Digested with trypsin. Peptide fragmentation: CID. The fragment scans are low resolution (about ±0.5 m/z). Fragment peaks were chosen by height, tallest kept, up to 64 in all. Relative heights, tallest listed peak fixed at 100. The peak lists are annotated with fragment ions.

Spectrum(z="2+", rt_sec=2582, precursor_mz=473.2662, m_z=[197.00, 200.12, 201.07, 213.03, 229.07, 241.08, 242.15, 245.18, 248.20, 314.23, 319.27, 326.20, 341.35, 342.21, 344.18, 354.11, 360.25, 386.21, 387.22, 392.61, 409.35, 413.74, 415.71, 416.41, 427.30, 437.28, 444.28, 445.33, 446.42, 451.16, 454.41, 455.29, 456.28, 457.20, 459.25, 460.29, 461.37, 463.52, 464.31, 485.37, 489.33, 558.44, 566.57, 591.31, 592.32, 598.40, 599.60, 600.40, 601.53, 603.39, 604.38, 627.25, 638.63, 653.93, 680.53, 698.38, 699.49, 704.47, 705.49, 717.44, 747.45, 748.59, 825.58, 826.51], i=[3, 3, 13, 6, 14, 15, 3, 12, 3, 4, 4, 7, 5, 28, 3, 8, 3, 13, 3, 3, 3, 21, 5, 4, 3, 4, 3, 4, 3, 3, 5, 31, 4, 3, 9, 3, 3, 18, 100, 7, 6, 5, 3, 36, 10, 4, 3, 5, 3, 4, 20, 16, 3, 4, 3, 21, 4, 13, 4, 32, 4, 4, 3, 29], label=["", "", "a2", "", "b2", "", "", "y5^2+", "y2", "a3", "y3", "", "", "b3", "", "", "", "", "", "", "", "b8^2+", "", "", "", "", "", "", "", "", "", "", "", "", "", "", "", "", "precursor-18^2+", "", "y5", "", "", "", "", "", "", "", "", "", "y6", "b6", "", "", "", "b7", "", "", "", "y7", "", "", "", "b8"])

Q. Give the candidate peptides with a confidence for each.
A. DLLDGIAKT
Reliability: 0.99

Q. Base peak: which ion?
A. The peak at m/z 464.31 is assigned to precursor-18^2+, which represents the whole peptide after loss of water.

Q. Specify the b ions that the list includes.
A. b2, b3, b6, b7 and b8.

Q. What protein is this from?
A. ATP synthase subunit alpha (atpA, P37808), residues 470 to 478.

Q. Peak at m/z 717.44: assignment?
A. You are looking at y7 at m/z 717.44, which corresponds to the last 7 residues (LDGIAKT), charge 1+.